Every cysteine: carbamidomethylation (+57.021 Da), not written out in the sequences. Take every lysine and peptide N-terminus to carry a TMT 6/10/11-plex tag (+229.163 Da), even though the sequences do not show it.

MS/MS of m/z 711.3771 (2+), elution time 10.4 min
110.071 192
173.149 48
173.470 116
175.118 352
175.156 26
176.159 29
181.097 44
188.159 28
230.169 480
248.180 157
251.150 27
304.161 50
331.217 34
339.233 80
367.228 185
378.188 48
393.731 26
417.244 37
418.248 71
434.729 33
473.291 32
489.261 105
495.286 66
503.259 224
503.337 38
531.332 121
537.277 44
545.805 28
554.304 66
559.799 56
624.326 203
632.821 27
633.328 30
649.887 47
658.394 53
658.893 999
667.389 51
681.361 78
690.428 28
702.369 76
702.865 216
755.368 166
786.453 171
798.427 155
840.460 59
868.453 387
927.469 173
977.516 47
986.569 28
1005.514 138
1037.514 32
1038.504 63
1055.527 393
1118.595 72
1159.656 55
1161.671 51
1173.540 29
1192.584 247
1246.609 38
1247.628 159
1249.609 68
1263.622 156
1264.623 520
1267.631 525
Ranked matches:
  HQEMLHIER | 0.99
Modifications: only the fixed ones
Chemical formula: C58[13C]4H101N18[15N]O17S
Error: -3.6 ppm
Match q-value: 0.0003
Neutral mass: 1420.740 Da
Assigned peaks:
immonium H	110.071
y1	175.118
intact tag	230.169
LH internal	251.150
y2	304.161
a1	339.233
b1	367.228
b4 2+	378.188
y3	417.244
b5 2+	434.729
b2	495.286
b6 2+	503.259
y4-NH3	537.277
y4	554.304
b7 2+	559.799
b3	624.326
y5	667.389
precursor-H2O 2+	702.369
precursor-NH3 2+	702.865
b4	755.368
y6	798.427
a5	840.460
b5	868.453
y7	927.469
a6	977.516
b6	1005.514
y8-H2O	1037.514
y8-NH3	1038.504
y8	1055.527
b7	1118.595
b8	1247.628

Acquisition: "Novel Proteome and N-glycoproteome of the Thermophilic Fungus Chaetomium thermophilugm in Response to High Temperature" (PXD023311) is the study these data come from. Derived from Thermochaetoides thermophila. Sample conditions: strain: CGMCC 3.17990; material: mycelium; medium: CCM medium; time: 3 days growth; temperature: 30, 50 and 55 °C mixed in one TMT set; fraction: 11. Proteins were cut into peptides with trypsin. How were the spectra acquired? On Q Exactive Plus, using HCD.